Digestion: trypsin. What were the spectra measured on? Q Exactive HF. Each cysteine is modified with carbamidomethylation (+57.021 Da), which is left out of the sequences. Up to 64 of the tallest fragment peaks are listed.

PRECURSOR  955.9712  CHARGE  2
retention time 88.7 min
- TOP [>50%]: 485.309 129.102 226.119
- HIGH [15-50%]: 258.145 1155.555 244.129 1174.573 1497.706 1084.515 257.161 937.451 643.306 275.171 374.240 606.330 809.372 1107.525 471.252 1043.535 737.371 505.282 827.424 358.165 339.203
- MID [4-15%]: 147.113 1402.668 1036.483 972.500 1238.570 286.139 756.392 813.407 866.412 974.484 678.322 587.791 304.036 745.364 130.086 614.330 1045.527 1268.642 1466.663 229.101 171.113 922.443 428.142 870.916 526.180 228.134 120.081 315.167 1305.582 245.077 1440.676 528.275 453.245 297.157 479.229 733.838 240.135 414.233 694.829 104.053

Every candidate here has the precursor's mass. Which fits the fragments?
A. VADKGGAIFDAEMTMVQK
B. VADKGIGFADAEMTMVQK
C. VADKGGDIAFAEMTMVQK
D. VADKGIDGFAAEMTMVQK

C, sequence VADKGGDIAFAEMTMVQK.

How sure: 99%
Assigned peaks: {"104.053": "imm M", "120.081": "imm F", "129.102": "y1-H2O", "130.086": "y1-NH3", "147.113": "y1", "171.113": "b2", "228.134": "internal VQ", "244.129": "internal DK", "257.161": "y2-H2O", "258.145": "a3", "275.171": "y2", "286.139": "b3", "315.167": "internal ADK", "374.240": "y3", "414.233": "b4", "453.245": "b5-H2O", "471.252": "b5", "505.282": "y4", "528.275": "b6", "587.791": "b12^2", "606.330": "y5", "643.306": "b7", "694.829": "b14-H2O^2", "737.371": "y6", "756.392": "b8", "813.407": "y15^2", "827.424": "b9", "866.412": "y7", "870.916": "y16^2", "937.451": "y8", "974.484": "b10", "1045.527": "b11", "1084.515": "y9", "1155.555": "y10", "1174.573": "b12", "1268.642": "y11", "1440.676": "y13", "1497.706": "y14"}
Probably co-isolated: EDSNPMMANLMAQM[Oxidation]GQK, 2+, precursor 956.41. Ions: b2 245.077, y4 479.229, y6 678.322, y8 922.443, y10 1107.525, y11 1238.570, y13 1466.663